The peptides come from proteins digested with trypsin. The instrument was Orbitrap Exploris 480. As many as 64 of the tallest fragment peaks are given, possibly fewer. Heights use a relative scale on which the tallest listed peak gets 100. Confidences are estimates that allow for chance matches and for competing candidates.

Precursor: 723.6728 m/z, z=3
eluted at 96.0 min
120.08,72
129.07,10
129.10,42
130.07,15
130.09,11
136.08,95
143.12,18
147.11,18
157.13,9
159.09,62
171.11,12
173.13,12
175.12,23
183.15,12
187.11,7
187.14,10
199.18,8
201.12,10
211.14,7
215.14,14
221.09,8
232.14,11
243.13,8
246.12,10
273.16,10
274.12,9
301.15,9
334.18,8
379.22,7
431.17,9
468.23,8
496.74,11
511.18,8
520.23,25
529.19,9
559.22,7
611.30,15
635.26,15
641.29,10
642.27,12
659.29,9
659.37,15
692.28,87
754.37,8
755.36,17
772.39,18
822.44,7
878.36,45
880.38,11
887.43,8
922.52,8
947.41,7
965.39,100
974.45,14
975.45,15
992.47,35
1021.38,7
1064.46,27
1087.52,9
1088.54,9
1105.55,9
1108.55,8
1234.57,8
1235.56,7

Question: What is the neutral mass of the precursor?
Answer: Neutral mass = 3 × (m/z − 1.00728) = 2167.997 Da.

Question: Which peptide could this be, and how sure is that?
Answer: QNSTDIIYGLVSWGDQC(cam)GR (0.99)

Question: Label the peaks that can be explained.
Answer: 136.08 = imm. Y, 143.12 = GL-CO internal, 159.09 = imm. W, 171.11 = GL internal, 175.12 = y1, 187.11 = VS internal, 221.09 = YG internal, 232.14 = y2, 246.12 = SW-CO internal, 274.12 = SW internal, 334.18 = IYG internal, 431.17 = y7-NH3^2, 520.23 = y4, 529.19 = b5-NH3, 635.26 = y5, 641.29 = b6-H2O, 642.27 = b6-NH3, 692.28 = y6, 754.37 = b7-H2O, 755.36 = b7-NH3, 772.39 = b7, 878.36 = y7, 965.39 = y8, 974.45 = b9-H2O, 975.45 = b9-NH3, 992.47 = b9, 1064.46 = y9, 1105.55 = b10, 1234.57 = y11

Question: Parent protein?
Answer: trypsin (A0A8C4NXA2), residues 535 to 553; the same sequence is also encoded elsewhere (other genes: 1).

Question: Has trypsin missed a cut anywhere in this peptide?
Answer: No, none.

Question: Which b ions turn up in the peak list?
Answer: b7, b9 and b10.